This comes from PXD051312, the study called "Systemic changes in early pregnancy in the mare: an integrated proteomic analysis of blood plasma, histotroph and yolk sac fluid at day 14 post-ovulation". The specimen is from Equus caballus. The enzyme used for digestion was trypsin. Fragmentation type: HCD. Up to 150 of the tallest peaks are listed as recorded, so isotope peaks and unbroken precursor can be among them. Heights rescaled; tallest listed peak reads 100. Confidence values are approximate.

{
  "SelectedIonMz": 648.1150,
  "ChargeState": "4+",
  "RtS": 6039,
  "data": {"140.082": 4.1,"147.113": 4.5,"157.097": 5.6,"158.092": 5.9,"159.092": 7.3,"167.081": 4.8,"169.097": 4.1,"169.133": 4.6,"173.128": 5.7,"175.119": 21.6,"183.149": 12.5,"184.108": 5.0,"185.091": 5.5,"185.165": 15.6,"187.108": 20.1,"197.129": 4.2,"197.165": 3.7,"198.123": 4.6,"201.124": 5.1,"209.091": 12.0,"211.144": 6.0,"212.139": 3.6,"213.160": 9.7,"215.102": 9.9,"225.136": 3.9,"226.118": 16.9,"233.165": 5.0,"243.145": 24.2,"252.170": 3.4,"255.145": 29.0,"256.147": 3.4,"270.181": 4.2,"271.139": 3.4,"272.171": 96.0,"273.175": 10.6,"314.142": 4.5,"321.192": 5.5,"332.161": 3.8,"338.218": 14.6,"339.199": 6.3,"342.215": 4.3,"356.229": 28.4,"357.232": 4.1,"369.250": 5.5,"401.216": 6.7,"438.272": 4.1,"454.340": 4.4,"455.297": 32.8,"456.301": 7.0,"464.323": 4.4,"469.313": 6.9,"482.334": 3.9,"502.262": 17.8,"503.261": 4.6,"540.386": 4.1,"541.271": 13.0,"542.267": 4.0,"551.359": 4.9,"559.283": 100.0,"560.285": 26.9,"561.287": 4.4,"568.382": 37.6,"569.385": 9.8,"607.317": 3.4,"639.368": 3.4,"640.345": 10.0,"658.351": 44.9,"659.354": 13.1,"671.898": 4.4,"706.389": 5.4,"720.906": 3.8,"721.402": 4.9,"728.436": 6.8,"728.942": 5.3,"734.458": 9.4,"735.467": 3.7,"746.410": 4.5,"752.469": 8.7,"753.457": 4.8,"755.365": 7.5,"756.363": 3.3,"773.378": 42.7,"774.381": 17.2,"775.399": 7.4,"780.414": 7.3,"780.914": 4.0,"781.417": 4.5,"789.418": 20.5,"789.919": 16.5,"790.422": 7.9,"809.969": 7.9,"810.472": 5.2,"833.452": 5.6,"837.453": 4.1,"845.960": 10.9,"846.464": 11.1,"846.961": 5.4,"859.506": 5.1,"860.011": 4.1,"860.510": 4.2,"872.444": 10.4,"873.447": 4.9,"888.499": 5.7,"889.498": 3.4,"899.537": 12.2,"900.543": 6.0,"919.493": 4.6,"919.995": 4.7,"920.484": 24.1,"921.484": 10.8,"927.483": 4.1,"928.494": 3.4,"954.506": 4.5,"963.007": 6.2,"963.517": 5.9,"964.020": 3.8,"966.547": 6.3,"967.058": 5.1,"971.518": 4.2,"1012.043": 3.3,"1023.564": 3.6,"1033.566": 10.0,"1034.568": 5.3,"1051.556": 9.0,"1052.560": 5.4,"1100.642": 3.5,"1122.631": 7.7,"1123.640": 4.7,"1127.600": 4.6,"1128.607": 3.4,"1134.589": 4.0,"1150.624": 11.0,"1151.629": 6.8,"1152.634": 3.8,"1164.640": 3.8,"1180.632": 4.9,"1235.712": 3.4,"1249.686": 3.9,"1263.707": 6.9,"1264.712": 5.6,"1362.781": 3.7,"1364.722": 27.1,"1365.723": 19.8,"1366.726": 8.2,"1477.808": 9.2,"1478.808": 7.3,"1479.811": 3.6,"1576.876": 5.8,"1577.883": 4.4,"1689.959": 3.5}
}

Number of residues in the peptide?
23 residues in total.

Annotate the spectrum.
157.097 is internal VG; 158.092 is y1-NH3; 167.081 is internal PS-H2O; 173.128 is internal IS-CO; 175.119 is y1; 183.149 is internal LP-CO; 185.091 is internal PS; 185.165 is internal LV-CO; 187.108 is internal VD-CO; 201.124 is internal IS; 211.144 is internal LP; 213.160 is internal LV; 215.102 is internal VD; 225.136 is b2-H2O; 226.118 is b2-NH3; 243.145 is b2; 255.145 is y2-NH3; 256.147 is y2-NH3 isotope; 271.139 is y5-H2O++; 272.171 is y2; 273.175 is y2 isotope; 332.161 is internal PSF; 338.218 is b3-H2O; 339.199 is b3-NH3; 356.229 is b3; 357.232 is b3 isotope; 401.216 is y3; 438.272 is b4-NH3; 454.340 is internal KLVL; 455.297 is b4; 456.301 is b4 isotope; 502.262 is y4; 503.261 is y4 isotope; 540.386 is a5; 541.271 is y5-H2O; 551.359 is b5-NH3; 559.283 is y5; 560.285 is y5 isotope; 561.287 is y5 2nd isotope; 568.382 is b5; 569.385 is b5 isotope; 640.345 is y6-H2O; 658.351 is y6; 659.354 is y6 isotope; 671.898 is b12++; 728.436 is b13++; 728.942 is b13++ isotope; 734.458 is b7-H2O; 735.467 is b7-H2O isotope; 752.469 is b7; 755.365 is y7-H2O; 756.363 is y7-H2O isotope; 773.378 is y7; 774.381 is y7 isotope; 780.414 is y14-H2O++; 780.914 is y14-H2O++ isotope; 781.417 is y14-H2O++ 2nd isotope; 789.418 is y14++; 789.919 is y14++ isotope; 790.422 is y14++ 2nd isotope; 809.969 is b14++; 810.472 is b14++ isotope; 837.453 is y15-NH3++; 845.960 is y15++; 846.464 is y15++ isotope; 846.961 is y15++ 2nd isotope; 859.506 is b15++; 860.011 is b15++ isotope; 860.510 is b15++ 2nd isotope; 872.444 is y8; 873.447 is y8 isotope; 899.537 is b8; 900.543 is b8 isotope; 919.493 is y16++; 919.995 is y16++ isotope; 963.007 is y17++; 963.517 is y17++ isotope; 964.020 is y17++ 2nd isotope; 966.547 is b17++; 971.518 is y9

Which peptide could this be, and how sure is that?
* NKLVLPSFISSRIYVVDVGTEPR [confident, 99%]

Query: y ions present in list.
y1, y2, y3, y4, y5, y6, y7, y8, y9, y14, y15, y16 and y17.

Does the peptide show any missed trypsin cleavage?
Missed after K2 and R12; count 2.

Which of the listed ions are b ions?
b2, b3, b4, b5, b7, b8, b12, b13, b14, b15 and b17.

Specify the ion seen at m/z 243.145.
The signal at m/z 243.145 corresponds to b2, namely the first 2 residues (NK), charge 1+.